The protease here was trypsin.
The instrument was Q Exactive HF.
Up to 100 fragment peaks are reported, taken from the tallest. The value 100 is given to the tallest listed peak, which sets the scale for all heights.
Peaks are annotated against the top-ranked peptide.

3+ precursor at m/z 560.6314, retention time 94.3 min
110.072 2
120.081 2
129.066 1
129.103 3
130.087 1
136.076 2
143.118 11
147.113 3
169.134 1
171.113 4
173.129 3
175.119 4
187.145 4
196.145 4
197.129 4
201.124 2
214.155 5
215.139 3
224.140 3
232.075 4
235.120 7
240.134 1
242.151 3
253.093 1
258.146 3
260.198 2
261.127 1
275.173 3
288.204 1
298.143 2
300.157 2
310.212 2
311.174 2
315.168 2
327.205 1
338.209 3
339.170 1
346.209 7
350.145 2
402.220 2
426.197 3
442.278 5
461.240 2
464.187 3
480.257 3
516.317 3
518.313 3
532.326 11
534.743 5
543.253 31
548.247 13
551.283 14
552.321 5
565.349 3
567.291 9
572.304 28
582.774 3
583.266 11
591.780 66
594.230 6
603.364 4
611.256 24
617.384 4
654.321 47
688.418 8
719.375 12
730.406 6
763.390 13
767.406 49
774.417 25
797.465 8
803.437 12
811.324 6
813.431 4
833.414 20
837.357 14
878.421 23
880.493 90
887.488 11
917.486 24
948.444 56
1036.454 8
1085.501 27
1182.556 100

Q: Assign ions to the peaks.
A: 147.113: y1+, 275.173: y2+, 346.209: y3+, 572.304: y5+, 719.375: y6+, 833.414: y7+, 948.444: y8+, 1085.501: y9+, 543.253: y9++, 1182.556: y10+, 591.780: y10++, 171.113: b2+, 129.103: y1-H2O+, 130.087: y1-NH3+, 258.146: y2-NH3+, 534.743: y9-NH3++, 582.774: y10-H2O++, 583.266: y10-NH3++, 143.118: a2+, 187.145: int(LT-CO), 197.129: int(LT-H2O), 215.139: int(LT), 235.120: int(PH), 253.093: int(HD), 298.143: int(PEA), 350.145: int(PHD), 426.197: int(PEAQ), 464.187: int(PHDN), 611.256: int(PHDNF), 110.072: Imm-H, 120.081: Imm-F

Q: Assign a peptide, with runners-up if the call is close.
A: AVLTIPHDNFPEAQK
Posterior probability: 0.99

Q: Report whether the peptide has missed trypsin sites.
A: Missed cleavages: none.